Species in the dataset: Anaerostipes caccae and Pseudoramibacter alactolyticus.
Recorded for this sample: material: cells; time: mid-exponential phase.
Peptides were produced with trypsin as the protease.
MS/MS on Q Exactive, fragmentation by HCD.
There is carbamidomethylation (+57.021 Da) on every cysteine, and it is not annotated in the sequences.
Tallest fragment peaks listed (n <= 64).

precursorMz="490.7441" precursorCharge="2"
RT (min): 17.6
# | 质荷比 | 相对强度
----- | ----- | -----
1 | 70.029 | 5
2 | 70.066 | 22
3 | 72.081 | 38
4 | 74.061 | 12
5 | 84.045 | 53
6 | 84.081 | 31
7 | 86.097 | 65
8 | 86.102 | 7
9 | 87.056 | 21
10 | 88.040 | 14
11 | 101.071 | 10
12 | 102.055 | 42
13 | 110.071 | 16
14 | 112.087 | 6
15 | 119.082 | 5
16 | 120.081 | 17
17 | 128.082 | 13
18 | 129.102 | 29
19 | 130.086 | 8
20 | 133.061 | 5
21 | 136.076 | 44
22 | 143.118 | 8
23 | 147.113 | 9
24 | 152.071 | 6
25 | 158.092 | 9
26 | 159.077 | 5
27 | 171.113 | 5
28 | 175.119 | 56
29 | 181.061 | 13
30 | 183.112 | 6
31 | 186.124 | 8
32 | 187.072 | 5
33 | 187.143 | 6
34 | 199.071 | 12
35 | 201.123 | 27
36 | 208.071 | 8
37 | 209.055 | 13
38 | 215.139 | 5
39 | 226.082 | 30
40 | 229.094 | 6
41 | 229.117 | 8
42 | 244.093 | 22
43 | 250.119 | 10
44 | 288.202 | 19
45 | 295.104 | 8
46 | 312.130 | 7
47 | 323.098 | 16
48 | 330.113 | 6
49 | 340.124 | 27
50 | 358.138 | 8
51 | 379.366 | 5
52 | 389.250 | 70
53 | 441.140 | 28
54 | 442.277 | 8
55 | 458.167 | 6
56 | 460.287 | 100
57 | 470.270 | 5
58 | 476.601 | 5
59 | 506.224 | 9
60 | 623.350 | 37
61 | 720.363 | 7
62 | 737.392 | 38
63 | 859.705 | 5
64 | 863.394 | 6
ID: ENNYATLR [0.99]
Modifications: none
Elemental formula: C41H65N13O15
Mass error: +1.4 ppm
Matched intensity: 60%
Organism: Pseudoramibacter alactolyticus
Measured neutral mass: 979.474 Da
Peak identities:
| m/z | ion |
|---|---|
| 74.061 | Imm-T |
| 84.045 | Imm-E-H2O |
| 86.097 | Imm-L/I |
| 87.056 | Imm-N |
| 102.055 | a1 |
| 112.087 | Imm-R-NH3 |
| 136.076 | Imm-Y |
| 158.092 | y1-NH3 |
| 175.119 | y1 |
| 187.143 | internal TL-CO |
| 215.139 | internal TL |
| 226.082 | b2-H2O |
| 229.094 | internal NN |
| 244.093 | b2 |
| 288.202 | y2 |
| 340.124 | b3-H2O |
| 358.138 | b3 |
| 389.250 | y3 |
| 442.277 | y4-H2O |
| 460.287 | y4 |
| 623.350 | y5 |
| 720.363 | y6-NH3 |
| 737.392 | y6 |